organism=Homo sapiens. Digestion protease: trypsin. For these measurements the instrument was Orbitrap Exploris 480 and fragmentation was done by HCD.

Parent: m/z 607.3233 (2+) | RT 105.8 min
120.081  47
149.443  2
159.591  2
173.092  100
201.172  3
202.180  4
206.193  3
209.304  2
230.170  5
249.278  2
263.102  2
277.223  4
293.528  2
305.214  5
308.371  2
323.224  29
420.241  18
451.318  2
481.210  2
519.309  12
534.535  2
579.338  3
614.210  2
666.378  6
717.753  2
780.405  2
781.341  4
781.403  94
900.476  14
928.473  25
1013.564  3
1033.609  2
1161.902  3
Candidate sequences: {"[TMTpro]-DVFDFIPG": "very high"}
Mods: a TMTpro tag on the N-terminus
Chemical formula: C52[13C]7H85N9[15N]2O16
Bonds covered: 6 of 7
Protein: Collagen alpha-1(VI) chain (COL6A1, P12109)
Organism: Homo sapiens
Order not fixed by the main ion series: P7-G8
Matched peaks:
120.081  47 imm. F
149.443  2 unassigned
159.591  2 unassigned
173.092  100 y2
201.172  3 unassigned
202.180  4 unassigned
206.193  3 unassigned
209.304  2 unassigned
230.170  5 unassigned
249.278  2 unassigned
263.102  2 FD internal
277.223  4 unassigned
293.528  2 unassigned
305.214  5 intact tag
308.371  2 unassigned
323.224  29 unassigned
420.241  18 b1
451.318  2 unassigned
481.210  2 unassigned
519.309  12 b2
534.535  2 unassigned
579.338  3 unassigned
614.210  2 unassigned
666.378  6 b3
717.753  2 unassigned
780.405  2 unassigned
781.341  4 unassigned
781.403  94 b4
900.476  14 a5
928.473  25 b5
1013.564  3 unassigned
1033.609  2 unassigned
1161.902  3 unassigned